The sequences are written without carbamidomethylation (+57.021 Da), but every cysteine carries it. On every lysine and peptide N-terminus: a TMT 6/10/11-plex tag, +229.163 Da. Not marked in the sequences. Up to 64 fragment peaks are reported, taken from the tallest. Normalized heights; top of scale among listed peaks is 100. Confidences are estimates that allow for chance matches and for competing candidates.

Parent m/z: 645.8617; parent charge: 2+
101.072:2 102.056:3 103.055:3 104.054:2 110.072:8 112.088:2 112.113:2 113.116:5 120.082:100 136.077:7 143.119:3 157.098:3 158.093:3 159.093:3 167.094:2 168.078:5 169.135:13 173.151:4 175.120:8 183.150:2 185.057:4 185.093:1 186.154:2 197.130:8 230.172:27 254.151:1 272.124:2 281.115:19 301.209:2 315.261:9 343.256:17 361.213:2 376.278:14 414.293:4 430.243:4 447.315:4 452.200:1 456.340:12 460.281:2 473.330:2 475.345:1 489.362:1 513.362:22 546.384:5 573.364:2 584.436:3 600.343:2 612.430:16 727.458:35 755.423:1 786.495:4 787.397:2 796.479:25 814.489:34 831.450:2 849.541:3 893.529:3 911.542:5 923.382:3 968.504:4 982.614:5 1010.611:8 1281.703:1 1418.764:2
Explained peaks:
120.082,imm. F
157.098,int(GV)
169.135,int(PV-CO)
185.093,int(SP)
197.130,int(PV)
230.172,tag ion
272.124,int(GVD)
281.115,y_2
315.261,a_1
343.256,b_1
456.340,b_2
513.362,b_3
584.436,a_4
612.430,b_4
727.458,b_5
786.495,a_6
796.479,b_6-H2O
814.489,b_6
893.529,b_7-H2O
911.542,b_7
982.614,a_8
1010.611,b_8
Peptide matches: {"ILGVDSPVFD": "99%"}
Modified residues: only the fixed ones
Formula: C57[13C]4H96N11[15N]O18
Intensity explained: 73%
Backbone bonds with an ion: 8 of 9
Protein: Ferredoxin--NADP reductase 2 (H16_A2592, Q0K8J6)
Residues: 360-369
Observed mass: 1289.709 Da
Order taken from the database: F9-D10

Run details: The analysed material came from Cupriavidus necator H16. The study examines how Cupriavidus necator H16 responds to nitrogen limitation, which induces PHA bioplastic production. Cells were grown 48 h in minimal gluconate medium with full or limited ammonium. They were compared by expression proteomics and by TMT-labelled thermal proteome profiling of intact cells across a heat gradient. Recorded for this sample: strain: H16; material: cells. Proteins were proteolysed with trypsin. The measurements were made on Q Exactive. These are deconvoluted peaks, so an ion of higher charge, the precursor included, can appear at its 1+ m/z.